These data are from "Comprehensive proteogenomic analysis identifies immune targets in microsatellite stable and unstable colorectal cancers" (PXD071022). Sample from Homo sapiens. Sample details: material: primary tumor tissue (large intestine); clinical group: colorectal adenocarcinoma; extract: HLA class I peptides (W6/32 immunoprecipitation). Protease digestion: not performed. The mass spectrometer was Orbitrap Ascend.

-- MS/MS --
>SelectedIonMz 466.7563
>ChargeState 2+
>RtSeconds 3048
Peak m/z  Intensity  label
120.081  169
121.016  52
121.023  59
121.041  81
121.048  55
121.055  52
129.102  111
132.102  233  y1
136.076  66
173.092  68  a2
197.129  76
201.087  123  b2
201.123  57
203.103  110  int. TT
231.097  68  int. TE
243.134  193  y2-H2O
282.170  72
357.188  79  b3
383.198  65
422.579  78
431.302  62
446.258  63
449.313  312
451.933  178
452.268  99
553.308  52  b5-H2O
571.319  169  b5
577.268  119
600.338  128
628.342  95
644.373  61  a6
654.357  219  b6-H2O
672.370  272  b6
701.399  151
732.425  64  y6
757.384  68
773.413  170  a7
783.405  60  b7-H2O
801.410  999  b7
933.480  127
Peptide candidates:
- AERLTTEL (99%)
Chemical formula: C39H69N11O15
Calculated mass: 931.4975 Da
Precursor mass error: +0.6 ppm
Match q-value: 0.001
Order taken from the database: A1-E2, L4-T5